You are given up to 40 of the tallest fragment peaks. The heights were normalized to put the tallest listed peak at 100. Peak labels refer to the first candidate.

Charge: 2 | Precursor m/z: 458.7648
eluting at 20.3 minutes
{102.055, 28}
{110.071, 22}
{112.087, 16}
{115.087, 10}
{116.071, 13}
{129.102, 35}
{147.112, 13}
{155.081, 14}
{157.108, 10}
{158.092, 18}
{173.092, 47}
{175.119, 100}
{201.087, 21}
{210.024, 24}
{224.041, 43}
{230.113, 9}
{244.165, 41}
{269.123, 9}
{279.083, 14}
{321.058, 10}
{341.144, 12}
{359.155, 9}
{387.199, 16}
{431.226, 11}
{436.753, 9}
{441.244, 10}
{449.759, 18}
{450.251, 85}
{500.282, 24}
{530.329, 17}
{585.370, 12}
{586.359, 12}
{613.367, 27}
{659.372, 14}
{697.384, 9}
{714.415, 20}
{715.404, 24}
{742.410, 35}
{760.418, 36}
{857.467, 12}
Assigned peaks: {"y1": 175.119, "y4": 530.329, "y5": 659.372, "y6": 760.418, "b3": 387.199, "b4": 500.282, "b5": 613.367, "b6": 742.410, "y1-H2O": 157.108, "y1-NH3": 158.092, "a5": 585.370, "a6": 714.415, "precursor-H2O^2": 449.759, "precursor-NH3^2": 450.251, "imm(E)": 102.055, "imm(R-NH3)": 112.087}
Possible sequences:
1) RTELLER [0.99]
PTMs: none; Elemental formula: C38H69N13O13; Monoisotopic mass: 915.5138 Da; Matched intensity: 52%; Precursor neutral mass: 915.515 Da

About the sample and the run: Protein cleavage by trypsin. Note that the instrument was Q Exactive HF.